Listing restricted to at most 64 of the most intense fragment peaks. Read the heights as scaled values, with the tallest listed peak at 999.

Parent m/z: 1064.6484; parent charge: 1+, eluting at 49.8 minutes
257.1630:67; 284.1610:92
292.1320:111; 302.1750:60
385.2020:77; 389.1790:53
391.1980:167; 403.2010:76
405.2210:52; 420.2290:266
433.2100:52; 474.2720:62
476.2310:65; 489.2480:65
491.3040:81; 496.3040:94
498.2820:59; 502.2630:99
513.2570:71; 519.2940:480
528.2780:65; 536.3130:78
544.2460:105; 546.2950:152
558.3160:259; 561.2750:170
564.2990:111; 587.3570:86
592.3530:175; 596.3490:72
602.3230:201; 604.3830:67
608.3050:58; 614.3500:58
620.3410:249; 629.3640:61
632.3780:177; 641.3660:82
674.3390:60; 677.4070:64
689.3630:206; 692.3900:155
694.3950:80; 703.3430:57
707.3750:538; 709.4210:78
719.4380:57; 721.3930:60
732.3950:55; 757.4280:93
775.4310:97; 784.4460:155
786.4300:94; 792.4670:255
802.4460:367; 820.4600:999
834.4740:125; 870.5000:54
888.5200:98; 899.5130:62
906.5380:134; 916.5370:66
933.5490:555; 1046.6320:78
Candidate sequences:
1) KQYVTSLLL, 99%
Modified residues: none
Calculated monoisotopic mass: 1063.6277 Da
Explained intensity: 57%
Cleavages seen: 7 of 8
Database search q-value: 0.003
Organism: Homo sapiens
Labelled peaks: 257.1630 = b2 | 284.1610 = int. TSL-H2O | 292.1320 = int. QY | 302.1750 = int. TSL | 391.1980 = int. QYV | 420.2290 = b3 | 491.3040 = a4 | 502.2630 = b4-NH3 | 519.2940 = b4 | 592.3530 = a5 | 602.3230 = b5-H2O | 620.3410 = b5 | 689.3630 = b6-H2O | 707.3750 = b6 | 792.4670 = a7 | 802.4460 = b7-H2O | 820.4600 = b7 | 916.5370 = b8-NH3 | 933.5490 = b8 | 1046.6320 = p-H2O

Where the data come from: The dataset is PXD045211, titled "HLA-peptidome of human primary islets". Material from Homo sapiens was analysed. Experimental condition: material: pancreatic islets; clinical group: non-diabetic donor; treatment: none (untreated); extract: HLA class I-bound peptides (W6/32 immunoprecipitation). Measurement was carried out with no protease digestion. Recorded on timsTOF SCP.